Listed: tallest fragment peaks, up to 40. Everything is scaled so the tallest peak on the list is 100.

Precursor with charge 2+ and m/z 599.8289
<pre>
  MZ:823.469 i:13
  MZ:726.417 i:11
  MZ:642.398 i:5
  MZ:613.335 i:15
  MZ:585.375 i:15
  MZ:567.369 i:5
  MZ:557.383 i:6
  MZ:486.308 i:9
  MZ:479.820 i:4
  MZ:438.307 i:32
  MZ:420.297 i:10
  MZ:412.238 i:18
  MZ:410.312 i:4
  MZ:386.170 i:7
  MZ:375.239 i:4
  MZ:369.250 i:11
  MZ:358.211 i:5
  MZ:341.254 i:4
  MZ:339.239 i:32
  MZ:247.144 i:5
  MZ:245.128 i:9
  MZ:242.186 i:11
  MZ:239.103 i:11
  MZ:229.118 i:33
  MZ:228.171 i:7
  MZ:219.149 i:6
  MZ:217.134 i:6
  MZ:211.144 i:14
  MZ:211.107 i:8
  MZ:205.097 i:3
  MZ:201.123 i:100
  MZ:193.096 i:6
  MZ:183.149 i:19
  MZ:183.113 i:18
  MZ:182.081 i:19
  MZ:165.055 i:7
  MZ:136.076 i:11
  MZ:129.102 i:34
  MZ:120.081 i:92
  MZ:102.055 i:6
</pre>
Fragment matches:
- 102.055: a1+
- 120.081: immonium F
- 136.076: immonium Y
- 182.081: y1+
- 183.149: int PL-CO
- 201.123: a2+
- 205.097: int FG
- 211.107: b2-H2O+
- 211.144: int PL
- 217.134: int FP-CO
- 219.149: int VF-CO
- 228.171: int KV
- 229.118: b2+
- 239.103: y2+
- 242.186: int LK
- 245.128: int FP
- 247.144: int VF
- 339.239: int PLK
- 341.254: int LKV
- 358.211: int FPL
- 375.239: int KVF
- 386.170: y3+
- 412.238: y7++
- 438.307: int PLKV
- 486.308: int FPLK
- 585.375: int PLKVF
- 613.335: y5+
- 642.398: int PLKVFG
- 726.417: y6+
- 823.469: y7+
Best candidate: EVFPLKVFGY [99%]
Modifications: none; Formula: C61H87N11O14; Calculated mass: 1197.6434 Da; Mass error: -0.1 ppm; Bonds covered: 7 of 9; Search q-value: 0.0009; From protein: Transmembrane protein 35B (TMEM35B, Q8NCS4); Species: Homo sapiens; Stretches of unproven order: E1-V2, K6-V7

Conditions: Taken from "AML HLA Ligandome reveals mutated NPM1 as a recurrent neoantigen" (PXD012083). The sample comes from Homo sapiens. Sample details: material: peripheral blood mononuclear cells; clinical group: acute myeloid leukemia; extract: HLA-bound peptides (immunoprecipitation). Enzyme field: none; sample not digested. The spectra were recorded with HCD fragmentation.